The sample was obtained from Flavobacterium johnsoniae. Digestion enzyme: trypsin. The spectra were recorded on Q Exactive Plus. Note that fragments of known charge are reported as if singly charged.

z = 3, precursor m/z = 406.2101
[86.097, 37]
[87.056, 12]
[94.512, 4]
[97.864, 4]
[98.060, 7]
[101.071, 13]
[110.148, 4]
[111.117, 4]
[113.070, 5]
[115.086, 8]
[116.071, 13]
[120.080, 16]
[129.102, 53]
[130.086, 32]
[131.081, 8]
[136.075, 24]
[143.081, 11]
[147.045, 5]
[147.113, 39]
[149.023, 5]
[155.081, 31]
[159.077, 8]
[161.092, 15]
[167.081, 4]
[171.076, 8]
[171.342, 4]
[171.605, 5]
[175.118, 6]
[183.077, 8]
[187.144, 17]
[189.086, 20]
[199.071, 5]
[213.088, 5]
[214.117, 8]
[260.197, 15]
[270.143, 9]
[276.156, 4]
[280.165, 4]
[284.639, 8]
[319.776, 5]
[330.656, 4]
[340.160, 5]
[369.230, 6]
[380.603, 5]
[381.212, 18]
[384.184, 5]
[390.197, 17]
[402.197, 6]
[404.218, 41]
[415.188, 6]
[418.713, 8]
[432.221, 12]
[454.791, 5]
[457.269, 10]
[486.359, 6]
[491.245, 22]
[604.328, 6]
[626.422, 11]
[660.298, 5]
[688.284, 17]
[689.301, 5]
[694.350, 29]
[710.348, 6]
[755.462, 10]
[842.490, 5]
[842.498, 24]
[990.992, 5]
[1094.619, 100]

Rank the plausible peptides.
1. STVNPNLTNEK, probability 99%

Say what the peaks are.
mz,ion
147.113,y1
276.156,y2
390.197,y3
491.245,y4
604.328,y5
189.086,b2
402.197,b4
129.102,y1-H2O
130.086,y1-NH3
171.076,b2-H2O
270.143,b3-H2O
384.184,b4-H2O
161.092,a2
86.097,imm. L/I
87.056,imm. N

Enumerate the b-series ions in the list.
b2 and b4.